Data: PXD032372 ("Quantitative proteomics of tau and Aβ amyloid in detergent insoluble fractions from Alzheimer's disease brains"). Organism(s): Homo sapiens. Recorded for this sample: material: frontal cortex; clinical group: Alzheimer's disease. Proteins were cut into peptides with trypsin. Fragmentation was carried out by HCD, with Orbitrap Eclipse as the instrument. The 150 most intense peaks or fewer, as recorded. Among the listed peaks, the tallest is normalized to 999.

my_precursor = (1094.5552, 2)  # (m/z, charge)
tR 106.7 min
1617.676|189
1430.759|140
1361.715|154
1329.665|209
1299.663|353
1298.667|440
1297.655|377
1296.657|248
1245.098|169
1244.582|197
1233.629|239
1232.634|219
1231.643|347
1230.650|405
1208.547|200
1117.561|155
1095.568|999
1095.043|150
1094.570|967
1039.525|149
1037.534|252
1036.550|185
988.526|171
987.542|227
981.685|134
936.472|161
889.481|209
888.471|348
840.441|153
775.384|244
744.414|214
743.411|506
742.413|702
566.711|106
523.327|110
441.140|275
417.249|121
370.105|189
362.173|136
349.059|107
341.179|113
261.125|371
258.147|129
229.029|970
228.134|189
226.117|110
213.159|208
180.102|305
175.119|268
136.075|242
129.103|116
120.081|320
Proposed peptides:
1. VLVC(cam)GGDGTVGWVLGALEETR, probable, 90%
Theoretical neutral mass: 2187.0994 Da | Precursor mass error: -1.6 ppm | Matched intensity: 17% | Backbone bonds with an ion: 7 of 20 | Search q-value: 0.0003 | Protein: Diacylglycerol kinase theta (DGKQ, P52824) | Position in protein: 641-661 | Protein's organism: Homo sapiens | Order taken from the database: V1-L2, V3-G8, T9-V10, G11-W12, G15-T20
Annotation:
175.119  y(1)
213.159  b(2)
775.384  y(7)
888.471  y(8)
889.481  y(8) isotope
987.542  y(9)
1230.650  y(11)
1231.643  y(11) isotope
1430.759  y(13)